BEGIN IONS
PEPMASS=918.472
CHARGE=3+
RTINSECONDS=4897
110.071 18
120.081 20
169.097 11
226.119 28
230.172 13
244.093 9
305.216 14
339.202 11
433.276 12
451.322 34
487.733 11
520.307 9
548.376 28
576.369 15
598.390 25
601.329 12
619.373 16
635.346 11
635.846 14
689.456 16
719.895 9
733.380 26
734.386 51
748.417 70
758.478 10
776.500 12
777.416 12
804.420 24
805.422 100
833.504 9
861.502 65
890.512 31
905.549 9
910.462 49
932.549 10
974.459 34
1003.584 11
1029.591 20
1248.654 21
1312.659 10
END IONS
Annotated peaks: whole tag 305.216, internal PQL 339.202, b2 433.276, y8++ 487.733, b3 520.307, y5-CH4SO 601.329, b4 619.373, b5 748.417, a6 833.504, b6 861.502, y8-CH4SO 910.462, y8 974.459, b8 1029.591, y11-CH4SO 1248.654, y11 1312.659
Rank 1: (tmtpro)-AGSVELPAPSPMPQLPPDTLEM(ox)R
Est. probability: 90%
Modified residues: a TMTpro tag on the N-terminus and oxidation on M22
Calculated monoisotopic mass: 2752.4100 Da
Intensity explained: 40%
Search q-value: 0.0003
Protein's organism: Homo sapiens
Order not fixed by the main ion series: A1-G2, P7-A8, P9-M12, P13-L15, P16-R23

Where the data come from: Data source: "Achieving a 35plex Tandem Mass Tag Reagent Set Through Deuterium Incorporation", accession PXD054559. Sample organism: Homo sapiens. Experimental condition: material: cells. The digest was prepared with trypsin. The experiment used HCD for fragmentation.